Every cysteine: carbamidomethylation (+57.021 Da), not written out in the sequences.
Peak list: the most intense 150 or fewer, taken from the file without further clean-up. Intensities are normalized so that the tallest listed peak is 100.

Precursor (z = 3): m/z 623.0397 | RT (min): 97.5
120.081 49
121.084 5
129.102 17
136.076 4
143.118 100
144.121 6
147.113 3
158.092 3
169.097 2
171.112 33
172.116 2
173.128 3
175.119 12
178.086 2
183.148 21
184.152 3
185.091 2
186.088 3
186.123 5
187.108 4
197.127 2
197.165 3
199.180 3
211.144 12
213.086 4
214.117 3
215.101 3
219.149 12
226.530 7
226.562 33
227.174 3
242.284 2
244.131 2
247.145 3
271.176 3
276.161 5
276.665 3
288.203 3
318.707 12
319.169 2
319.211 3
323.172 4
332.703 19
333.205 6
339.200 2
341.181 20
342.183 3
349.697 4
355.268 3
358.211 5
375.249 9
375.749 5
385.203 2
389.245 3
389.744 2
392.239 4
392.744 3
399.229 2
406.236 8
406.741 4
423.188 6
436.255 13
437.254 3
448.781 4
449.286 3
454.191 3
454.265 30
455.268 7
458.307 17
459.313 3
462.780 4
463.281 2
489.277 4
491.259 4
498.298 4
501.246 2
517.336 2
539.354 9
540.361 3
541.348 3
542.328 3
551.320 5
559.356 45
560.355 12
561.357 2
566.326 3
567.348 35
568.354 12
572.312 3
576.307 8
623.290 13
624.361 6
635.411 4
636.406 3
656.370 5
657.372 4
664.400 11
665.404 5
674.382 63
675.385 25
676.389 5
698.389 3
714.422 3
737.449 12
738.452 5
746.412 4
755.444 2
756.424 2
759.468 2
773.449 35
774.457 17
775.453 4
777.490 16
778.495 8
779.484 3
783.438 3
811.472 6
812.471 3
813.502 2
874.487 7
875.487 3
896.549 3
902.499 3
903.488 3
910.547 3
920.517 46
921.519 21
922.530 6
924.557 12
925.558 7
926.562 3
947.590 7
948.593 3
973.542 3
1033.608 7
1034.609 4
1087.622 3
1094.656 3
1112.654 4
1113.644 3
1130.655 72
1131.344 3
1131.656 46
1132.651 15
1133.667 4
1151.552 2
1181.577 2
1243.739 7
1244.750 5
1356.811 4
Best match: AVPDKLIPIFVDTGLLR
Confidence: very strong
Modifications: none
Bonds covered: 12 of 16
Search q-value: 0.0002
Organism: Fervidobacterium pennivorans
Neutral mass: 1866.097 Da
Order not shown by the fragments: A1-V2, P3-K5, G14-L15
Peak labels: 120.08 (imm. F), 121.08 (imm. F 13C), 143.12 (a2), 144.12 (a2 13C), 158.09 (y1-NH3), 171.11 (b2), 172.12 (b2 13C), 175.12 (y1), 183.15 (internal IP-CO), 184.15 (internal IP-CO 13C), 185.09 (internal PD-CO), 187.11 (internal VD-CO), 197.13 (internal VP), 199.18 (internal LI-CO), 211.14 (internal IP), 213.09 (internal PD), 215.10 (internal VD), 227.17 (internal LI), 244.13 (internal DK), 247.15 (b5-H2O++), 271.18 (y2-NH3), 288.20 (y2), 341.18 (internal PDK), 342.18 (internal PDK 13C), 355.27 (internal KLI), 358.21 (internal PIF), 454.27 (internal PDKL), 455.27 (internal PDKL 13C), 458.31 (y4), 459.31 (y4 13C), 541.35 (y5-H2O), 542.33 (y5-NH3), 559.36 (y5), 560.36 (y5 13C), 561.36 (y5 13C2), 567.35 (internal PDKLI), 568.35 (internal PDKLI 13C), 656.37 (y6-H2O), 657.37 (y6-H2O 13C), 664.40 (internal PDKLIP), 665.40 (internal PDKLIP 13C), 674.38 (y6), 675.39 (y6 13C), 676.39 (y6 13C2), 737.45 (b7), 738.45 (b7 13C), 755.44 (y7-H2O), 756.42 (y7-NH3), 773.45 (y7), 774.46 (y7 13C), 902.50 (y8-H2O), 903.49 (y8-NH3), 920.52 (y8), 921.52 (y8 13C), 922.53 (y8 13C2), 947.59 (b9), 948.59 (b9 13C), 1033.61 (y9), 1034.61 (y9 13C), 1094.66 (b10), 1130.66 (y10), 1131.66 (y10 13C), 1132.65 (y10 13C2), 1243.74 (y11), 1244.75 (y11 13C), 1356.81 (y12)

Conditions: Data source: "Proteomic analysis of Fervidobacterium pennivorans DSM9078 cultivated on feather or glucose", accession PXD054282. Sample species: Fervidobacterium pennivorans DSM 9078. Conditions of this sample: strain: DSM 9078; genome: CP003260. Proteins were subjected to digestion with trypsin. Spectra from Orbitrap Exploris 480.